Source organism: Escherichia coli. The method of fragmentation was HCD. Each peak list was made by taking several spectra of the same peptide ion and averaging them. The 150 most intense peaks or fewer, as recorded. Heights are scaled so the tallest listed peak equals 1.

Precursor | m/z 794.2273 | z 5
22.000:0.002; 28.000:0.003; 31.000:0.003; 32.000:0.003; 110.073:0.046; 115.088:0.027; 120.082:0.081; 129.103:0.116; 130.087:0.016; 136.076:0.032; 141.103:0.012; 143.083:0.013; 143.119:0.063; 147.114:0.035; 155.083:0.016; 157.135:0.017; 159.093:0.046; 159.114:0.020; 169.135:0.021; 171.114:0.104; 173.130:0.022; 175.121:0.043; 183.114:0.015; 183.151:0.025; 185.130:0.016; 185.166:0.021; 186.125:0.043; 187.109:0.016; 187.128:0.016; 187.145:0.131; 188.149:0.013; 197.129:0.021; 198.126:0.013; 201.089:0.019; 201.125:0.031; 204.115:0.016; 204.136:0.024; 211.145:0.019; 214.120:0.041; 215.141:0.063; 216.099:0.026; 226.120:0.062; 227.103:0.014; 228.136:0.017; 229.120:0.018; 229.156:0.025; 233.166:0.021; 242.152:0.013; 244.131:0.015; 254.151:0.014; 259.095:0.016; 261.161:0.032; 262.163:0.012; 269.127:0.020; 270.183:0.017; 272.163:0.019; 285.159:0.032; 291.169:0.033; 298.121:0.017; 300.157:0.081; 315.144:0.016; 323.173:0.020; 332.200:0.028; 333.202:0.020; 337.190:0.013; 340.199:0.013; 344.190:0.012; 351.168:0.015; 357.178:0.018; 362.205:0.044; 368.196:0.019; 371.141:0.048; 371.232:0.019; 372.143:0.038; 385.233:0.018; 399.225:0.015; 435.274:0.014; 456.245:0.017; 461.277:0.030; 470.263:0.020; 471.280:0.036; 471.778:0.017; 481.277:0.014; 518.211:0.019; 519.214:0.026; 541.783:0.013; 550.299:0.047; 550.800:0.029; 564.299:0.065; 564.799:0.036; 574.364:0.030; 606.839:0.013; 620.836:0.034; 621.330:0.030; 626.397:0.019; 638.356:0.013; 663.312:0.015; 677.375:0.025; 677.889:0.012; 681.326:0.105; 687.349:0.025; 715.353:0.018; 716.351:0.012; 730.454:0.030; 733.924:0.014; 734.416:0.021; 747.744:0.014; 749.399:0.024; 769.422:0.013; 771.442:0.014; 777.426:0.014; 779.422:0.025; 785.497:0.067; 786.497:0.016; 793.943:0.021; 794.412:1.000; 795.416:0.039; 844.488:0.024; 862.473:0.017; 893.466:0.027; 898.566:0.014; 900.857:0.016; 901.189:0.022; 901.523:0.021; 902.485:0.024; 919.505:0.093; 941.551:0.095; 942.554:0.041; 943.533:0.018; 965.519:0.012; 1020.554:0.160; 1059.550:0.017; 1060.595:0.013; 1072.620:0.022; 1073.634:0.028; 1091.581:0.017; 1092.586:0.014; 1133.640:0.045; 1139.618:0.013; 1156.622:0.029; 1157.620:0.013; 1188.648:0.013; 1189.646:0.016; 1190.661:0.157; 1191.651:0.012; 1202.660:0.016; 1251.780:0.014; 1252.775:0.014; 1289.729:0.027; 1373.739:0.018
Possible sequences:
* WQTHLINPHIILSKEPQGFVADATIN(deam)TPNGVLVASGK	45%
* WQTHLINPHIILSKEPQ(deam)GFVADATINTPNGVLVASGK	40%
Protein: Ribosome-associated inhibitor A (raiA, P0AD49)
Taxon: Escherichia coli
Fragment ions (best match):
y1-H2O	129.103
y10	941.551
imm F	120.082
b9++	564.299
imm W	159.093
imm H	110.073
y4	362.205
y2-H2O	186.125
y10 13C	942.554
y10++	471.280
b9++ 13C	564.799
y1	147.114
b10++	620.836
y3	291.169
b10++ 13C	621.330
y8	730.454
y5	461.277
y6	574.364
b7	893.466
ASG internal	216.099
b6	779.422
b11++	677.375
y9	844.488
y2	204.136
b12++ 13C	734.416
PNG internal	269.127
PNGV internal	368.196
LVAS internal	371.232
VADA internal	357.178
GVL internal	270.183
b2-NH3	298.121
y10++ 13C	471.778
b2	315.144
b33+++	1202.660
y2-NH3	187.109
y1-NH3	130.087
b13++	777.426
b12++	733.924
PNGVL internal	481.277
y12-H2O	1139.618
y4-H2O	344.190